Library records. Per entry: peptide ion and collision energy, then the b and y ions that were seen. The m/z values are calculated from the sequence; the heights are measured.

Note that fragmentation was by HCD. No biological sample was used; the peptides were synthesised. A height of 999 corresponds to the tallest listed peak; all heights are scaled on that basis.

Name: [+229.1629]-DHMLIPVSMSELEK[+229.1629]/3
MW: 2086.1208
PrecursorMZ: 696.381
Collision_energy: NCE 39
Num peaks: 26
241.6317 90 b2²⁺
307.1519 599 b3²⁺
309.7048 10 y3²⁺
345.1971 130 b1
363.6939 709 b4²⁺
376.2757 679 y1
420.2360 320 b5²⁺
468.7624 90 b6²⁺
482.2561 699 b2
483.2624 110 y6²⁺
505.3183 749 y2
518.2966 40 b7²⁺
561.8126 30 b8²⁺
613.2966 809 b3
618.4024 529 y3
624.8390 20 y9²⁺
726.3806 999 b4
747.4450 210 y4
834.4770 380 y5
839.4647 829 b5
936.5175 10 b6
965.5175 100 y6
1035.5858 30 b7
1052.5496 240 y7
1151.6179 40 y8
1248.6707 110 y9

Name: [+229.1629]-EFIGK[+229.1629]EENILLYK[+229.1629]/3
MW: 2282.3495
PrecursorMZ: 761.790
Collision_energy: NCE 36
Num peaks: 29
359.2128 333 b1
376.2757 431 y1
506.2812 255 b2
517.3259 118 b5²⁺
539.3391 627 y2
581.8472 215 b6²⁺
619.3653 196 b3
646.3685 333 b7²⁺
652.4232 568 y3
676.3867 59 b4
703.3900 999 b8²⁺
759.9321 705 b9²⁺
765.5072 509 y4
804.4922 59 y9²⁺
816.4741 685 b10²⁺
833.0030 255 y10²⁺
873.0161 392 b11²⁺
878.5912 137 y5
889.5450 118 y11²⁺
954.5478 98 b12²⁺
963.0792 235 y12²⁺
992.6342 157 y6
1121.6768 78 y7
1162.6873 20 b6
1250.7194 78 y8
1291.7299 20 b7
1405.7727 39 b8
1518.8568 39 b9
1631.9409 39 b10

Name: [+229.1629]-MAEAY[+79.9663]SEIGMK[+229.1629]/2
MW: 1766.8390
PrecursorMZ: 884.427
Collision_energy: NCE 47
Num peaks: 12
361.2107 999 b1
376.2757 410 y1
432.2478 569 b2
507.3162 120 y2
561.2904 779 b3
564.3377 350 y3
632.3275 380 b4
677.4218 100 y4
806.4644 30 y5
875.3572 60 b5
893.4964 20 y6
1091.4318 40 b7

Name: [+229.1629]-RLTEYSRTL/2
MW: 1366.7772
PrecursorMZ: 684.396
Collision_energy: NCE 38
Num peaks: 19
132.1019 123 y1
233.1496 382 y2
365.2265 202 b4²⁺
386.2713 819 b1
389.2507 79 y3
446.7581 56 b5²⁺
476.2827 180 y4
490.2741 123 b6²⁺
499.3554 90 b2
568.3247 999 b7²⁺
600.4031 67 b3
618.8485 404 b8²⁺
639.3461 651 y5
729.4457 584 b4
768.3887 90 y6
869.4363 348 y7
892.5090 79 b5
979.5410 180 b6
982.5204 741 y8

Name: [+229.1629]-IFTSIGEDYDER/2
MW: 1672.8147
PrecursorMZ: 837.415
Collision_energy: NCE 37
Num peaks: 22
175.1190 290 y1
304.1616 999 y2
343.2543 599 b1
419.1885 30 y3
490.3227 170 b2
582.2518 280 y4
591.3704 150 b3
678.4024 220 b4
697.2787 80 y5
791.4865 80 b5
826.3214 10 y6
848.5079 110 b6
883.3428 80 y7
977.5505 50 b7
996.4269 40 y8
1083.4589 60 y9
1092.5775 150 b8
1184.5066 80 y10
1255.6407 20 b9
1331.5750 170 y11
1370.6677 110 b10
1499.7103 30 b11

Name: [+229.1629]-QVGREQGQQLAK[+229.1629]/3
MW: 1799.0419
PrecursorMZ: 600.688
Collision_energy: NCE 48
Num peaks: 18
335.7135 100 b4²⁺
358.2288 999 b1
376.2757 859 y1
400.2348 50 b5²⁺
447.3128 899 y2
457.2972 490 b2
492.7748 80 b7²⁺
514.3187 350 b3
556.8041 180 b8²⁺
560.3969 360 y3
565.8220 100 y8²⁺
620.8334 230 b9²⁺
688.4555 110 y4
799.4623 70 b5
873.5355 70 y6
984.5424 60 b7
1001.5941 40 y7
1112.6010 70 b8

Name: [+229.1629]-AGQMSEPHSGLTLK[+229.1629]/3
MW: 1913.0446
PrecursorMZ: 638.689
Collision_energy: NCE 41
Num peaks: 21
301.2073 180 b1
358.2288 170 b2
376.2757 819 y1
486.2874 989 b3
489.3598 390 y2
492.8056 60 y7²⁺
534.2607 80 b8²⁺
541.3320 20 y8²⁺
577.7767 50 b9²⁺
590.4075 460 y3
606.2875 40 b10²⁺
617.3278 599 b4
662.8295 10 b11²⁺
703.4915 110 y4
704.3599 589 b5
760.5130 310 y5
833.4025 999 b6
847.5450 480 y6
930.4553 80 b7
984.6039 50 y7
1081.6567 30 y8

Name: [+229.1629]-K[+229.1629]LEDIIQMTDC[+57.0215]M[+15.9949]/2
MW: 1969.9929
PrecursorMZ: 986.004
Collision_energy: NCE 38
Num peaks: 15
166.0532 333 y1
326.0839 644 y2
441.1108 89 y3
542.1585 44 y4
585.8785 600 b6²⁺
587.4281 333 b1
649.9078 688 b7²⁺
700.5121 89 b2
715.4281 89 b8²⁺
823.4654 67 b10²⁺
829.5547 133 b3
944.5817 999 b4
1057.6658 355 b5
1170.7499 222 b6
1298.8083 133 b7

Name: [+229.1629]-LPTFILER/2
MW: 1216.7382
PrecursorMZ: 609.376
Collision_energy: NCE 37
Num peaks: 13
175.1190 310 y1
304.1616 20 y2
343.2543 380 b1
417.2456 30 y3
530.3297 30 y4
541.3547 70 b3
677.3981 40 y5
688.4232 310 b4
778.4457 50 y6
801.5072 230 b5
875.4985 999 y7
914.5912 80 b6
1043.6338 90 b7

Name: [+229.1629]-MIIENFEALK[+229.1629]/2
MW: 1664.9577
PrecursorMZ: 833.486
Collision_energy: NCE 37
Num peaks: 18
361.2107 999 b1
376.2757 689 y1
474.2948 889 b2
489.3598 300 y2
560.3969 420 y3
587.3788 440 b3
689.4395 240 y4
716.4214 410 b4
830.4644 370 b5
836.5079 220 y5
950.5508 320 y6
977.5328 210 b6
1079.5934 330 y7
1106.5753 310 b7
1177.6124 260 b8
1192.6775 300 y8
1290.6965 120 b9
1305.7616 170 y9

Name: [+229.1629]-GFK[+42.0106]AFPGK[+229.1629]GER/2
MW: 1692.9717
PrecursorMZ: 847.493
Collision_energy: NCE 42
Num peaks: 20
175.1190 539 y1
287.1917 689 b1
304.1616 40 y2
361.1830 100 y3
434.2601 509 b2
436.7612 50 y6²⁺
460.2656 70 b6²⁺
604.3656 999 b3
667.4053 30 b8²⁺
675.4027 879 b4
704.4009 160 y10²⁺
718.4409 40 y4
760.4373 50 b10²⁺
775.4623 70 y5
822.4711 420 b5
872.5151 509 y6
1019.5836 130 y7
1090.6206 210 y8
1260.7262 100 y9
1407.7946 60 y10

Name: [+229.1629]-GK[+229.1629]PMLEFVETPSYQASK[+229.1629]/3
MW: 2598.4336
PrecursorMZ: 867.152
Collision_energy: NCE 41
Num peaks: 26
287.1917 30 b1
322.7284 60 b2²⁺
371.2548 20 b3²⁺
376.2757 220 y1
436.7751 190 b4²⁺
463.3078 300 y2
493.3171 190 b5²⁺
505.2794 10 y7²⁺
534.3448 330 y3
557.8384 999 b6²⁺
631.3726 470 b7²⁺
644.4496 150 b2
662.4034 140 y4
680.9068 150 b8²⁺
745.4281 110 b9²⁺
795.9519 20 b10²⁺
825.4668 70 y5
872.5428 40 b4
912.4988 60 y6
985.6269 40 b5
1009.5516 140 y7
1110.5992 10 y8
1114.6694 80 b6
1239.6418 10 y9
1261.7379 40 b7
1360.8063 10 b8

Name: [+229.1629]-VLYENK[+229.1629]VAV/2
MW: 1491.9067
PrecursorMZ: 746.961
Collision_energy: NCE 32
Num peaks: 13
329.2386 679 b1
442.3227 420 b2
603.3683 669 b6²⁺
605.3860 190 b3
645.4497 100 y4
652.9026 999 b7²⁺
688.4211 839 b8²⁺
734.4286 210 b4
759.4926 230 y5
848.4716 100 b5
888.5352 200 y6
1051.5985 330 y7
1164.6826 420 y8

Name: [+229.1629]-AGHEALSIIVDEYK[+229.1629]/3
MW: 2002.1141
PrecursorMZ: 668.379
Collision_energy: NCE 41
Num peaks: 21
248.1475 220 b3²⁺
301.2073 20 b1
312.6688 789 b4²⁺
334.6945 20 y3²⁺
348.1873 999 b5²⁺
358.2288 60 b2
376.2757 230 y1
404.7294 180 b6²⁺
448.2454 220 b7²⁺
495.2877 230 b3
504.7874 10 b8²⁺
539.3391 200 y2
624.3303 140 b4
668.3771 170 b11²⁺
695.3674 140 b5
783.4086 200 y4
808.4515 60 b6
882.4770 140 y5
895.4835 60 b7
995.5611 50 y6
1008.5676 10 b8